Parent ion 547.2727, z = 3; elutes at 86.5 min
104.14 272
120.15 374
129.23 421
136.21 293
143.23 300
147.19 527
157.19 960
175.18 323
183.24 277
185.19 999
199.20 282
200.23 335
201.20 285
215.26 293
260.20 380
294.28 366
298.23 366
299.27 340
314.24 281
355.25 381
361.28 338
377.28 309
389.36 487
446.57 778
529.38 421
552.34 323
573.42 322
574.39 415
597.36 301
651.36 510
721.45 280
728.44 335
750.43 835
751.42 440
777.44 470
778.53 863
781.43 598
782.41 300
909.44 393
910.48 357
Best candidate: AAMQYDPLVDEIFK - 90%
Elemental formula: C75H114N16O23S; Precursor mass error: -0.0 ppm; Matched intensity: 28%; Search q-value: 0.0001; Source protein: Putative DNA-directed RNA polymerase beta subunit 1 (SPN3US_0023, G5DEB6); Position in protein: 387-400; Taxon: Salmonella phage; Order not fixed by the main ion series: M3-P7, D10-I12
Peak labels:
104.14 272 immonium M
120.15 374 immonium F
129.23 421 ?
136.21 293 immonium Y
143.23 300 b2
147.19 527 y1
157.19 960 ?
175.18 323 ?
183.24 277 ?
185.19 999 ?
199.20 282 ?
200.23 335 ?
201.20 285 ?
215.26 293 ?
260.20 380 ?
294.28 366 y2
298.23 366 ?
299.27 340 ?
314.24 281 ?
355.25 381 ?
361.28 338 ?
377.28 309 ?
389.36 487 b7++ or y3-H2O
446.57 778 ?
529.38 421 ?
552.34 323 ?
573.42 322 ?
574.39 415 ?
597.36 301 ?
651.36 510 y5
721.45 280 ?
728.44 335 ?
750.43 835 y6
751.42 440 y6 iso1
777.44 470 b7
778.53 863 ?
781.43 598 ?
782.41 300 ?
909.44 393 ?
910.48 357 ?

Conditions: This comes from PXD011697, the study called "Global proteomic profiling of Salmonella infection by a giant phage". Material from Salmonella phage SPN3US was analysed. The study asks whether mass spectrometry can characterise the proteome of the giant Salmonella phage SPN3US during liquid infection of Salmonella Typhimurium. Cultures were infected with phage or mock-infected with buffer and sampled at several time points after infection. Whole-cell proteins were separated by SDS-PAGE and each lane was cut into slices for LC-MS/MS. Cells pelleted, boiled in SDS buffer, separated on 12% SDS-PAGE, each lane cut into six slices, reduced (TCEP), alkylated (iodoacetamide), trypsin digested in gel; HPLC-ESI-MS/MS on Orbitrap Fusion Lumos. Digestion of the proteins employed trypsin. Acquisition instrument: Orbitrap Fusion Lumos. Low-resolution MS/MS; allow 0.5 m/z on fragment masses.